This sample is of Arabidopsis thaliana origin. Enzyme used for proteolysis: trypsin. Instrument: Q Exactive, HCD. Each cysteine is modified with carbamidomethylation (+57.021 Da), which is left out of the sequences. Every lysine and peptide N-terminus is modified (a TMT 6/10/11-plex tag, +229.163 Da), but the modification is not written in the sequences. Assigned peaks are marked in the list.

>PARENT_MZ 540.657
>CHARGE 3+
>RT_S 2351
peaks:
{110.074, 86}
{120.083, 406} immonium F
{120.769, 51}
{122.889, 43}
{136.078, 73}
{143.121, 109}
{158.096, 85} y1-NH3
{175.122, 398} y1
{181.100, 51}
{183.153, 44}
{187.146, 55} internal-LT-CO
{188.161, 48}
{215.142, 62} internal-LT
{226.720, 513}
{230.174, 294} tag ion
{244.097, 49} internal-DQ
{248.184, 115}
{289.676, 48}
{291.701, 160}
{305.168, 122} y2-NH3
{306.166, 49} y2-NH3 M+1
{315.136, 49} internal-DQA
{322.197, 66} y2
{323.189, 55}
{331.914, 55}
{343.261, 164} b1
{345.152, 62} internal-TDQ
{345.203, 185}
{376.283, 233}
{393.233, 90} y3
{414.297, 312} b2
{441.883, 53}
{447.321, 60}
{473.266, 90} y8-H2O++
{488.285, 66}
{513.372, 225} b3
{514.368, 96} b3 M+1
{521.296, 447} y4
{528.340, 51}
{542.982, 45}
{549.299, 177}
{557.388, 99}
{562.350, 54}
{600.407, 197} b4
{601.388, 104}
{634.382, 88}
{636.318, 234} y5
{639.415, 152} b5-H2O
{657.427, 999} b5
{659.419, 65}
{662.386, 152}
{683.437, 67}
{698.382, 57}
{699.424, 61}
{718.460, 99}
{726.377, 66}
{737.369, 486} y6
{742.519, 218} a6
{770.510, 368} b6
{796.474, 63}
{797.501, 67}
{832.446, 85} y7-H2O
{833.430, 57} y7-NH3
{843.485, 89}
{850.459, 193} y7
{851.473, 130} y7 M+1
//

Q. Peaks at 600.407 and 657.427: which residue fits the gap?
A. The residue mass of glycine (G) is 57.021, which matches the gap of 57.020.

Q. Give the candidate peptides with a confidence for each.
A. LAVSGLLTDQAFR
Probability correct: 99%

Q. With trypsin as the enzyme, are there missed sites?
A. Count: 0.